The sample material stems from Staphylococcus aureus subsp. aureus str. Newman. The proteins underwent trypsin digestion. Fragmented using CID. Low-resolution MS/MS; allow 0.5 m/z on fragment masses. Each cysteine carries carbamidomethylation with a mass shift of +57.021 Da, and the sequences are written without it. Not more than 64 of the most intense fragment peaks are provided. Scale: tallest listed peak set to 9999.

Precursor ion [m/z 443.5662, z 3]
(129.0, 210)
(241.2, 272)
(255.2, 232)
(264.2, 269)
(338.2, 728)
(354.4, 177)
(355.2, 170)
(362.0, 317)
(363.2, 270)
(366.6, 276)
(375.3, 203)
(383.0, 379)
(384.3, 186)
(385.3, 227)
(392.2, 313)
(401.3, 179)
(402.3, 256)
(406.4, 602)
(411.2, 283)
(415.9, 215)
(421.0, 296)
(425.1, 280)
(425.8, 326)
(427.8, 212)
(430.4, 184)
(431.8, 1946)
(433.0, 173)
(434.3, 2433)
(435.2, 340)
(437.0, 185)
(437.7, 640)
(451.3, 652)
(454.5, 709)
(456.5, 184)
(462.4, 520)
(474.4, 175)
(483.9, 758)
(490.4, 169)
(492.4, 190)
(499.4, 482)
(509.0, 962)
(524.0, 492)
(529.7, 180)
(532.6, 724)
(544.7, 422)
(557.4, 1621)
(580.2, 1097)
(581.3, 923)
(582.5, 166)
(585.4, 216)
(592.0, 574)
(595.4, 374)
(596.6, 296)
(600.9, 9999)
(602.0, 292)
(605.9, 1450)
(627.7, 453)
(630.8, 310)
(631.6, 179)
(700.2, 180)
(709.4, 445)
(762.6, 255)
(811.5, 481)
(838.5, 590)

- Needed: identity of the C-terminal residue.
  R, arginine.

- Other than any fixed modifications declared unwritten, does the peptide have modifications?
  No, nothing to report.

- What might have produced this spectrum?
  KSFKEEEIYR (confidence 0.99)

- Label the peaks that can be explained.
  338.2 = y2; 451.3 = y3; 580.2 = y4; 709.4 = y5; 838.5 = y6; 483.9 = y7^2; 557.4 = y8^2; 600.9 = y9^2; 375.3 = b6^2; 434.3 = y3-17; 435.2 = y3-17+i

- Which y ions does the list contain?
  y2, y3, y4, y5, y6, y7, y8 and y9.

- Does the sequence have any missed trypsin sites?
  2, C-terminal to K1 and K4.

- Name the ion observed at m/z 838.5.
  m/z: 838.5 | Ion: y6 | Description: the last 6 residues (EEEIYR), charge 1+

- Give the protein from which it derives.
  Glucose-6-phosphate 1-dehydrogenase (zwf, A0A0H3KGM7), residues 170 to 179.